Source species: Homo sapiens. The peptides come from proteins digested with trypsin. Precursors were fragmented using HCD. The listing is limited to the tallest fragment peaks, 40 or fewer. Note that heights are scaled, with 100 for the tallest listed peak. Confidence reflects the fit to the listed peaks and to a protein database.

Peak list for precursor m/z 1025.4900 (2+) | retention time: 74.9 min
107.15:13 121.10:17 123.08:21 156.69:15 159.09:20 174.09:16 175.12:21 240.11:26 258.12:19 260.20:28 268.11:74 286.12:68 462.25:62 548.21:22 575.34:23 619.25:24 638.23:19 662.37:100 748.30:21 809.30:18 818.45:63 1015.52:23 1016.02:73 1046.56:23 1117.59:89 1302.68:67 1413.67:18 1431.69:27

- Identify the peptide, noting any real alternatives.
  (ac)-GWFDAEGQALDGVSISDLK
P(correct): 99%

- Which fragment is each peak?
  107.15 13 n/a
121.10 17 n/a
123.08 21 n/a
156.69 15 n/a
159.09 20 immonium W
174.09 16 n/a
175.12 21 n/a
240.11 26 n/a
258.12 19 a2
260.20 28 y2
268.11 74 b2-H2O
286.12 68 b2
462.25 62 y4
548.21 22 b4
575.34 23 y5
619.25 24 b5
638.23 19 n/a
662.37 100 y6
748.30 21 b6
809.30 18 n/a
818.45 63 y8
1015.52 23 n/a
1016.02 73 n/a
1046.56 23 y10
1117.59 89 y11
1302.68 67 y13
1413.67 18 n/a
1431.69 27 n/a

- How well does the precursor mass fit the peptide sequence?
  We calculate m/z 1025.4918, so the error is -1.8 ppm.

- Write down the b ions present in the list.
  b2, b4, b5 and b6.

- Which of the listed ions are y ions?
  y2, y4, y5, y6, y8, y10, y11 and y13.